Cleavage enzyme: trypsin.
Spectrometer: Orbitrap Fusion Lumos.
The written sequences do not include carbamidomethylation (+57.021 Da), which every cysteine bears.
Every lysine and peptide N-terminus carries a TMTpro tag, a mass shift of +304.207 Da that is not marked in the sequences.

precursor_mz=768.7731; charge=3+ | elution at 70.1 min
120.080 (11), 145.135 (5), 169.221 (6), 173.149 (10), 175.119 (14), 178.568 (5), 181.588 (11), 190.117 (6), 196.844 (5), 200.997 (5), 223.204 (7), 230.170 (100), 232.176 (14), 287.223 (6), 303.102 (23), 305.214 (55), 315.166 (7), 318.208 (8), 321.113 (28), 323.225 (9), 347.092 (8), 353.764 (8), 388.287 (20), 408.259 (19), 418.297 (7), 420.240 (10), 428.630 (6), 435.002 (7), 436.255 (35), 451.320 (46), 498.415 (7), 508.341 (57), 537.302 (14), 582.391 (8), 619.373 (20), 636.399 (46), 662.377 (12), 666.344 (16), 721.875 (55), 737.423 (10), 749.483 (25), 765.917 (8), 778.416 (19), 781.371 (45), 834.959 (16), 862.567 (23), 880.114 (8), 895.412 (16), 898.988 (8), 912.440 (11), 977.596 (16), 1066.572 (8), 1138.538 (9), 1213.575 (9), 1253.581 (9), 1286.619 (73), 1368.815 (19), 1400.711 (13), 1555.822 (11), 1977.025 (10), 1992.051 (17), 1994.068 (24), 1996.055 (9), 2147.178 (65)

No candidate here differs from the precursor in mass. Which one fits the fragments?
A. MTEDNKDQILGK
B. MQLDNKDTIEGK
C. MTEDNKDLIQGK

Answer: C (MTEDNKDLIQGK). The matched b and y ions number 11 for A, 4 for B and 16 for C.

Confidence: high, 99%
Peaks accounted for: y1 +K 451.32; y2 +G 508.34; y3 +Q 636.40; y4 +I 749.48; y5 +L 862.57; y6 +D 977.60; b1 +M 436.26; b2 +T 537.30; b3 +E 666.34; b4 +D 781.37; b5 +N 895.41; b7^2+ +KD 721.88; b8 +L 1555.82; b8^2+ 778.42; b9^2+ +I 834.96; b10^2+ +Q 898.99; y3-NH3 619.37; a1 408.26; internal DNK 662.38; cleaved tag 305.21